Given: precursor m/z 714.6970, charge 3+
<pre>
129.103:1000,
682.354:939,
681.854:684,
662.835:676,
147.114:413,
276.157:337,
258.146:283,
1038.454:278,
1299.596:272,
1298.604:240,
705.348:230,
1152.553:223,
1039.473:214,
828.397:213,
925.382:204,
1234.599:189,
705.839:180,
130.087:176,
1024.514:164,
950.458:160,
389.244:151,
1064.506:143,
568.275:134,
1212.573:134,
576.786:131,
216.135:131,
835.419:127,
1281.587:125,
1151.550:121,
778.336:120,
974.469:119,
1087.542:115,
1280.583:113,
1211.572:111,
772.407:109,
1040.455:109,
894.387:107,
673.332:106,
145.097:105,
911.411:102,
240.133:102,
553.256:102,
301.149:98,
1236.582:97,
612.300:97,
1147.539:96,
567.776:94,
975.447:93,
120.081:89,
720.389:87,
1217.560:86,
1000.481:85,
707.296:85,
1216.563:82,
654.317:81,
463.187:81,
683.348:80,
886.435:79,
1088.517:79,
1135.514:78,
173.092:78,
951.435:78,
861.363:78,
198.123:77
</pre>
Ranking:
  KSFNDDAM(+15.99)LIEKFVDTPR [0.90]
PTMs: oxidation on M8
Elemental formula: C94H148N24O31S
Monoisotopic mass: 2141.0463 Da
Bond coverage: 7 of 17
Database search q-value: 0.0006
Protein match: Methylcrotonoyl-CoA carboxylase subunit alpha, mitochondrial (MCCC1, Q96RQ3)
Protein positions: 237-254
Residues whose order the peaks leave open: K1-S2, F3-D6, K12-R18
Annotated peaks: 120.081 (immonium F); 198.123 (b2-H2O); 216.135 (b2); 463.187 (b8++); 707.296 (b6); 778.336 (b7); 925.382 (b8); 1038.454 (b9); 1087.542 (b10-CH4SO); 1151.550 (b10); 1280.583 (b11); 1281.587 (b11 M+1)

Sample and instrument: Sample organism: Homo sapiens. The study investigates how the hypoxia-induced long non-coding RNA HILPS promotes cell survival under hypoxia. Proteins bound to biotinylated sense HILPS RNA were compared with an antisense RNA control by pull-down and mass spectrometry. In a separate experiment, in vitro kinase reactions of recombinant GST-HIF1a with active PLK1 (T210D) or kinase-dead PLK1 (K82R) were analysed to map HIF1a phosphorylation sites. Experimental condition: material: RNA pull-down eluate; treatment: bait: biotinylated sense HILPS RNA. The proteins had been digested by trypsin. Instrument: Q Exactive, HCD.